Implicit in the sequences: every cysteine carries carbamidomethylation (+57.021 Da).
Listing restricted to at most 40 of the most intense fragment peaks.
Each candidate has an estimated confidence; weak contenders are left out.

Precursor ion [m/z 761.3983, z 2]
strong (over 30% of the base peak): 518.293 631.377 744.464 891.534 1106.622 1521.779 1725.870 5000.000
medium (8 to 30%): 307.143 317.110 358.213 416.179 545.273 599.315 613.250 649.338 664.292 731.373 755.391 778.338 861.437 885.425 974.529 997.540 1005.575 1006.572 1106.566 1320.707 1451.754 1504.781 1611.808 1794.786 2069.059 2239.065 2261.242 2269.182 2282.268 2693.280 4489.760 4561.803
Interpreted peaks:
* 518.293 = y4
* 631.377 = y5
* 744.464 = y6
* 891.534 = y7
* 1005.575 = y8
* 1106.622 = y9
* 1320.707 = y11
* 317.110 = b3
* 416.179 = b4
* 778.338 = b7
* 613.250 = b6-H2O
Top candidate: NSDVTNFILTLER (confidence 99%)
PTMs: none; Calculated mass: 1520.7835 Da; Intensity explained: 42%; Bond coverage: 8 of 12; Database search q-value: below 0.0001; Precursor neutral mass: 1520.782 Da

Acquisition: The sample was sourced from Adineta vaga. The sample: material: whole animal soluble protein extract. Peptides were generated by digestion with trypsin. For these measurements the instrument was timsTOF Pro.